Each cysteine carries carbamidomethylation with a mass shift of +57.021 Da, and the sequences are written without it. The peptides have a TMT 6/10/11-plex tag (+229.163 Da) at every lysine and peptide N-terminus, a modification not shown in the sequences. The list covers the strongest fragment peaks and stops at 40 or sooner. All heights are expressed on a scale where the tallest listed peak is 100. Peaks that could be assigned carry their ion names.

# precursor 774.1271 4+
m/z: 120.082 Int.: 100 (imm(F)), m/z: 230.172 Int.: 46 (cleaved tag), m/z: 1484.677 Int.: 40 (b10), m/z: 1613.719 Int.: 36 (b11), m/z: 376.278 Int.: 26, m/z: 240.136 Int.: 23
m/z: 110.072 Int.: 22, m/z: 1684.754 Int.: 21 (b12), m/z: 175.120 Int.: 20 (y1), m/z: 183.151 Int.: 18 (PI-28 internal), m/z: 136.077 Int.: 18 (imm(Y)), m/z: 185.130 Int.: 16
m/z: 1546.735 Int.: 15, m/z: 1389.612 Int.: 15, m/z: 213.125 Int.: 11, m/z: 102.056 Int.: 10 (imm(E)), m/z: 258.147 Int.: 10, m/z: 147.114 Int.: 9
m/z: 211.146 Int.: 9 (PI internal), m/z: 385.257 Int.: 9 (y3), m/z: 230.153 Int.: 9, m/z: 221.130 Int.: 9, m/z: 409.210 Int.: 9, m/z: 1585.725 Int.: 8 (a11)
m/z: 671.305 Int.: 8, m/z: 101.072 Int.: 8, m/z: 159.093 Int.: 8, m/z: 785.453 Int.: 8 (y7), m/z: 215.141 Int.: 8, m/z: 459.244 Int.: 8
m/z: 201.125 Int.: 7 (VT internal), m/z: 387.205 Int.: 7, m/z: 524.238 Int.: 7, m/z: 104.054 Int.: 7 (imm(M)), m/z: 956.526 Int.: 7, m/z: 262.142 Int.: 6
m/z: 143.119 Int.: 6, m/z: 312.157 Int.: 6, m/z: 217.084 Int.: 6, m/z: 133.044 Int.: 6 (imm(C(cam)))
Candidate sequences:
* ITRDEMYCADEAFFTGTAAEVTPIR (highly likely, 90%)
Modified residues: only the fixed ones | Explained intensity: 59% | Backbone bonds with an ion: 6 of 24 | Source protein: Branched-chain-amino-acid aminotransferase (ilvE, Q0KE61) | Protein positions: 241-265 | Precursor neutral mass: 3092.479 Da | Residues the ladder does not order: I1-D10, F13-A18, A19-T22, P23-I24

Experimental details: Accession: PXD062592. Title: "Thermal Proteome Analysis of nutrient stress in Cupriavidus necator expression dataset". The analysed material came from Cupriavidus necator H16. Sample details: strain: H16; material: cells. Proteins were cut into peptides with trypsin. Measurements were performed with Q Exactive as the instrument. Multiply charged fragments may be listed at their singly charged m/z, since the data were charge-deconvoluted.